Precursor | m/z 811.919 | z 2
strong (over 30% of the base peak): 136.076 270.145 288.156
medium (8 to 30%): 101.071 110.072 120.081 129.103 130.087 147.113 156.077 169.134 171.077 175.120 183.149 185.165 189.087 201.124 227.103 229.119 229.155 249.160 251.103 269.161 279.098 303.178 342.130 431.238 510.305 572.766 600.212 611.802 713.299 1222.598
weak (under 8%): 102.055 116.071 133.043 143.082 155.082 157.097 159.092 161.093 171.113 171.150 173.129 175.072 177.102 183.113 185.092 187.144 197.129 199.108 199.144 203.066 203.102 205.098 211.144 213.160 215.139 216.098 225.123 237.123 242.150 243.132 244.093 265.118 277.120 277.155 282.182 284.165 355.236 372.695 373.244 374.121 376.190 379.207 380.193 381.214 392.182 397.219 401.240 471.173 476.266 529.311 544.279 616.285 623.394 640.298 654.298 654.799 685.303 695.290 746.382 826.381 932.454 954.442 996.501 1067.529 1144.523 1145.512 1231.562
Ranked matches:
- STVIPEDEEIIQLH 99%
Modified residues: none; Theoretical neutral mass: 1621.8199 Da; Intensity explained: 43%; Cleavages seen: 9 of 13; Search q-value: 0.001; Termini: one end was not made by the enzyme; Order taken from the database: S1-T2, P5-E6, D7-E9
Interpreted peaks: {"y1": 156.077, "y2": 269.161, "y3": 397.219, "y4": 510.305, "y5": 623.394, "y8": 996.501, "y10": 1222.598, "y10++": 611.802, "b2": 189.087, "b3": 288.156, "b4": 401.240, "y3-H2O": 379.207, "y3-NH3": 380.193, "b2-H2O": 171.077, "b3-H2O": 270.145, "a2": 161.093, "a4": 373.244, "int(PED)": 342.130, "int(IIQ)": 355.236, "int(EDE)": 374.121, "int(PEDE)": 471.173, "int(PEDEE)": 600.212, "int(PEDEEI)": 713.299, "Imm-Q": 101.071, "Imm-E": 102.055, "Imm-H": 110.072}

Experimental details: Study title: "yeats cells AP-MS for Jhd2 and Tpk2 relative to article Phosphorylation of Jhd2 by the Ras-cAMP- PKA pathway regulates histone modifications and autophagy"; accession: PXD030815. The sample was sourced from Saccharomyces cerevisiae. Peptides were produced with trypsin as the protease. The mass spectrometer used was Q Exactive HF, with HCD as the fragmentation method.